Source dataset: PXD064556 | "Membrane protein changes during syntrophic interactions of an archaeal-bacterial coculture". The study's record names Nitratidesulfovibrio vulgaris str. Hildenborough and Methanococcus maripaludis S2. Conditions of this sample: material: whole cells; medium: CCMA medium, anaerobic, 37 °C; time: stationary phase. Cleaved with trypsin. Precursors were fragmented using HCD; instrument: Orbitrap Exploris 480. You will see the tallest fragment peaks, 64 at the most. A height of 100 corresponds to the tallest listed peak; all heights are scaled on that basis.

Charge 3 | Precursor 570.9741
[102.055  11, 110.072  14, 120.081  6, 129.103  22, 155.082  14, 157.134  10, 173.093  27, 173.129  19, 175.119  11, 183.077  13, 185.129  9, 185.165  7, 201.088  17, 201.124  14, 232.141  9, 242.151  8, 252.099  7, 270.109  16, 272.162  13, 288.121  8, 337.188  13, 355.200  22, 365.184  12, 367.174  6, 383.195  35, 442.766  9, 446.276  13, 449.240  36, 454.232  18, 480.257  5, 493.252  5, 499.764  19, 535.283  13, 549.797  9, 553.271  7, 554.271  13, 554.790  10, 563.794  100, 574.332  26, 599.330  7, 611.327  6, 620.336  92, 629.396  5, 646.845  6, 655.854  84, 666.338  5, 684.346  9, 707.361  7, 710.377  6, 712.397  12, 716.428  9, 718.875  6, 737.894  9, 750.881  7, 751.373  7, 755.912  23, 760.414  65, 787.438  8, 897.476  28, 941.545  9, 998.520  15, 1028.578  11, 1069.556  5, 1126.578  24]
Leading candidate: EASLALGATHWQTIGR [high]
Formula: C75H119N23O23
Error: +9.1 ppm
Intensity explained: 76%
Bond coverage: 13 of 15
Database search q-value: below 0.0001
Taxon: Nitratidesulfovibrio vulgaris
Observed mass: 1709.900 Da
Fragment annotation: y1 (175.12), y2 (232.14), y4 (446.28), y5 (574.33), y6 (760.41), y7 (897.48), y7²⁺ (449.24), y8 (998.52), y8²⁺ (499.76), y9 (1069.56), y9²⁺ (535.28), y10 (1126.58), y10²⁺ (563.79), y11²⁺ (620.34), y12²⁺ (655.85), y13²⁺ (712.40), y14²⁺ (755.91), b2 (201.09), b3 (288.12), y10-H2O²⁺ (554.79), y11-H2O²⁺ (611.33), y12-H2O²⁺ (646.85), b2-H2O (183.08), b3-H2O (270.11), b4-H2O (383.20), b5-H2O (454.23), a1 (102.06), a2 (173.09), internal-LA-CO (157.13), internal-SL-CO (173.13), internal-LA (185.13), internal-SL (201.12), internal-ALG (242.15), internal-ASL (272.16), internal-GATH (367.17), Imm-H (110.07)